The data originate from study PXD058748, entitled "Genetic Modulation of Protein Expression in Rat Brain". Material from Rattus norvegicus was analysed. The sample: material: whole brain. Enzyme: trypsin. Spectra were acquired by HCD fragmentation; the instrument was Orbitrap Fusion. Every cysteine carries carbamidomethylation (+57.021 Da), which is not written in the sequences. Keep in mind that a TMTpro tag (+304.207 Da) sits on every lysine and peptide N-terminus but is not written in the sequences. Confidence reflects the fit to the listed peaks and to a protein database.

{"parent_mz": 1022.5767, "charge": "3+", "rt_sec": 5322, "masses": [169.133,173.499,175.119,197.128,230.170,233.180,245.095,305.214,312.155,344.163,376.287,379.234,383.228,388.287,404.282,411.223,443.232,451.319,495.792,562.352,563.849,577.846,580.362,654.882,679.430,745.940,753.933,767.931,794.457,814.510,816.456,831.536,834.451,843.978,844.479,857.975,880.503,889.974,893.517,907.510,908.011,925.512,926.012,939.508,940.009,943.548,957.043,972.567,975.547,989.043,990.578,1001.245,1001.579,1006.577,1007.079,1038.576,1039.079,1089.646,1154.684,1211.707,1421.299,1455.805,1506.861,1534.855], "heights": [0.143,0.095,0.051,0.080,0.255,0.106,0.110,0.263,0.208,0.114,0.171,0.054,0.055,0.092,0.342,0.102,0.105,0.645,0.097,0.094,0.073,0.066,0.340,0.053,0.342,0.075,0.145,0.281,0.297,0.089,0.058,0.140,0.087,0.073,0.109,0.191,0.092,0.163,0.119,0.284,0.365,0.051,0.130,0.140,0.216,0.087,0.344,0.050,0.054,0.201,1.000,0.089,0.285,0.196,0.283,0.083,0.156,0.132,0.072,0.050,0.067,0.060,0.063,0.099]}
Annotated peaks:
| m/z | ion |
|---|---|
| 451.319 | y1 |
| 580.362 | y2 |
| 679.430 | y3 |
| 794.457 | y4 |
| 990.578 | y6 |
| 495.792 | y6^2 |
| 1089.646 | y7 |
| 404.282 | b1 |
| 562.352 | b3 |
| 831.536 | b5 |
| 1154.684 | b8 |
| 577.846 | b8^2 |
| 1211.707 | b9 |
| 654.882 | b10^2 |
| 1534.855 | b12 |
| 767.931 | b12^2 |
| 816.456 | b13^2 |
| 889.974 | b14^2 |
| 939.508 | b15^2 |
| 989.043 | b16^2 |
| 1038.576 | b17^2 |
| 972.567 | y6-18 |
| 814.510 | b5-17 |
| 376.287 | a1 |
| 1506.861 | a12 |
| 1001.245 | precursor-64^3 |
| 169.133 | VP-28 internal |
| 197.128 | VP internal |
| 245.095 | PM[+15.9949] internal |
| 312.155 | PVD internal |
| 344.163 | PM[+15.9949]V internal |
| 411.223 | VPVD internal |
| 443.232 | PM[+15.9949]VV internal |
| 305.214 | cleaved tag |
| 940.009 | b15^2 iso1 |
| 1001.579 | precursor-64^3 iso1 |
| 1039.079 | b17^2 iso1 |
What it could be:
  VGTLRPPEGPPEPM[+15.9949]VVVPVDVEK: secure, 99%
Modifications: oxidation on M14 | Calculated mass: 3064.7128 Da | Precursor mass error: -1.5 ppm | Intensity explained: 66% | Organism: Rattus norvegicus | Measured neutral mass: 3064.708 Da | Order not shown by the fragments: G2-T3, L4-R5, P6-E8, P11-E12, P18-V19